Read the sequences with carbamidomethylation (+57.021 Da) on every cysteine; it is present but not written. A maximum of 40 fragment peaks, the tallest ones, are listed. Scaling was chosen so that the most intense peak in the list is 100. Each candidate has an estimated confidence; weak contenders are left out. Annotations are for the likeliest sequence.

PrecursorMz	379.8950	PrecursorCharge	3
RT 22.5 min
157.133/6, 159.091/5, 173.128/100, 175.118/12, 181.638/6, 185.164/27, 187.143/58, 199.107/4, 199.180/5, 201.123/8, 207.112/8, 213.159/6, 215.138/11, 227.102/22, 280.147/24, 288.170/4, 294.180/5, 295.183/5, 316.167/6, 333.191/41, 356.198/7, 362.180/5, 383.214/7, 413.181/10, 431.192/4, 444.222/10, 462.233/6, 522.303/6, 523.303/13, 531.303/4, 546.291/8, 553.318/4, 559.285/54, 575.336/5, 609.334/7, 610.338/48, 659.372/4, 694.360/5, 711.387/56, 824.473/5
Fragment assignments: y(1) (175.118) | a(2) (187.143) | b(2) (215.138) | y(7)++ (356.198) | y(3) (383.214) | y(5) (553.318) | y(6) (610.338) | y(7)-NH3 (694.360) | y(7) (711.387) | y(8) (824.473)
Possible identities:
  TIVITGGIHAR - almost certain, 99%
Chemical formula: C50H88N16O14 | Calculated mass: 1136.6666 Da | Backbone bonds with an ion: 7 of 10 | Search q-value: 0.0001 | Source protein: Inactive metallocarboxypeptidase ECM14 (ECM14, P38836) | Precursor neutral mass: 1136.663 Da

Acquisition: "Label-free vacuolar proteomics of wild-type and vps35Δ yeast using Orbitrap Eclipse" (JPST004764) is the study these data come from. Taxon: Saccharomyces cerevisiae. Sample conditions: strain: BY4741; material: isolated vacuoles; genotype: vps35 deletion; time: stationary phase. Proteolysis was carried out with trypsin. Mass spectrometer: Orbitrap Eclipse. Fragmentation method: HCD.